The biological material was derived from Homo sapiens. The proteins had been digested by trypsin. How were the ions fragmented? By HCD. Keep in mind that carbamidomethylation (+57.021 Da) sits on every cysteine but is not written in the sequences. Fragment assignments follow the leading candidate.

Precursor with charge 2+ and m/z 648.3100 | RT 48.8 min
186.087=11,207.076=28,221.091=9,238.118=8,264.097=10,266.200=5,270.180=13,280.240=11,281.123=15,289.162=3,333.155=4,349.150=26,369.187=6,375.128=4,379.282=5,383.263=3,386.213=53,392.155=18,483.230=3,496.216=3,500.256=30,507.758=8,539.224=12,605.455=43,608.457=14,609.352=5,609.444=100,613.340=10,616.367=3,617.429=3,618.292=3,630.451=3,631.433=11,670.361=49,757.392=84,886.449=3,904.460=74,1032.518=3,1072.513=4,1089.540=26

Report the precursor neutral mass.
1294.605 Da, which is the difference m/z − 1.00728 multiplied by 2.

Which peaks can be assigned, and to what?
186.087 internal-GQ | 207.076 b1 | 264.097 b2 | 289.162 y3 | 333.155 internal-GQF | 369.187 y4-NH3 | 375.128 b3-NH3 | 386.213 y4 | 392.155 b3 | 483.230 y5-NH3 | 500.256 y5 | 507.758 y10-H2O^2+ | 539.224 b4 | 613.340 y6 | 670.361 y7 | 757.392 y8 | 886.449 y9-H2O | 904.460 y9 | 1032.518 y10 | 1072.513 y11-NH3 | 1089.540 y11

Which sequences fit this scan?
[Carbamyl]-YGQFSGLNPGGR (99%)

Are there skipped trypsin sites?
It has none.

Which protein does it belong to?
Serine/threonine-protein phosphatase PP1-alpha catalytic subunit (PPP1CA, P62136), residues 306 to 317.

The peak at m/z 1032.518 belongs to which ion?
The annotation at m/z 1032.518 is y10, which stands for the last 10 residues (QFSGLNPGGR), charge 1+.